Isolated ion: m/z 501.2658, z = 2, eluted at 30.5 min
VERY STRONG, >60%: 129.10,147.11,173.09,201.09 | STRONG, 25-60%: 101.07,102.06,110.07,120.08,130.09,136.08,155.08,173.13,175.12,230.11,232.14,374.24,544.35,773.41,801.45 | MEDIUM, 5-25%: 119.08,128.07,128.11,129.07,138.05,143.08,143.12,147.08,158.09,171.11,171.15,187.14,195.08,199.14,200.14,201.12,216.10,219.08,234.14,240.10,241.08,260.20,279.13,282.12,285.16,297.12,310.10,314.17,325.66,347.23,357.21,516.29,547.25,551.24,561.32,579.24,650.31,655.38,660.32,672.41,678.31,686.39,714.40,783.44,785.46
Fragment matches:
- y1+ +K, 147.11
- y2+ +L, 260.20
- y3+ +N, 374.24
- y5+ +GI, 544.35
- y6+ +Q, 672.41
- y7+ +E, 801.45
- b2+ +AE, 201.09
- y1-H2O+, 129.10
- y1-NH3+, 130.09
- y3-NH3+, 357.21
- y6-NH3+, 655.38
- y7-H2O+, 783.44
- a2+, 173.09
- int(GIN), 285.16
- Q immonium, 101.07
- E immonium, 102.06
Top candidate: AEEQGINLK
Est. probability: 99%
Modifications: none; Mass error: -1.9 ppm; Intensity explained: 42%; Backbone bonds with an ion: 6 of 8; Precursor neutral mass: 1000.517 Da

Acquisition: The sample derives from Drosophila melanogaster. Digested with trypsin. Mass spectrometer Q Exactive, fragmentation HCD.